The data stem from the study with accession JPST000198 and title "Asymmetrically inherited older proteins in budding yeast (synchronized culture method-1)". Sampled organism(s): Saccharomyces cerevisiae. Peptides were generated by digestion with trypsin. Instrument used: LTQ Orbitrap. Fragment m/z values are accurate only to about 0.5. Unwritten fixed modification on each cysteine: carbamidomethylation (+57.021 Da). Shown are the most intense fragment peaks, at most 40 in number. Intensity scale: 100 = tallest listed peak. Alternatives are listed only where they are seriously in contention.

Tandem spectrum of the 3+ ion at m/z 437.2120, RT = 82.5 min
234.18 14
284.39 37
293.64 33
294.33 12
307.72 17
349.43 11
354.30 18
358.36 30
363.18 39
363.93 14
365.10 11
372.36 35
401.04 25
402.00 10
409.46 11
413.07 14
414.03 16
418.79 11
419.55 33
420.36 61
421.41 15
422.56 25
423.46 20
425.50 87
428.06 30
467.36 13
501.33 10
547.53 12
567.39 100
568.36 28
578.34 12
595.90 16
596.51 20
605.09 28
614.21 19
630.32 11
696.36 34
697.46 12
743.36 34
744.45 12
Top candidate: TDHIFEFWSK (0.99)
Modified residues: none | Protein: Presequence protease, mitochondrial (CYM1, P32898) | Protein's organism: Saccharomyces cerevisiae | Neutral mass: 1308.614 Da | Order taken from the database: S9-K10
Peak annotations: y2+ at 234.18, y4++ at 284.39, b5++ at 307.72, b3+ at 354.30, b6++ at 372.36, y3+ at 420.36, y3+ isotope at 421.41, y6++ at 422.56, b4+ at 467.36, y8++ at 547.53, y4+ at 567.39, y4+ isotope at 568.36, y9++ at 605.09, b5+ at 614.21, y5+ at 696.36, y5+ isotope at 697.46, b6+ at 743.36, b6+ isotope at 744.45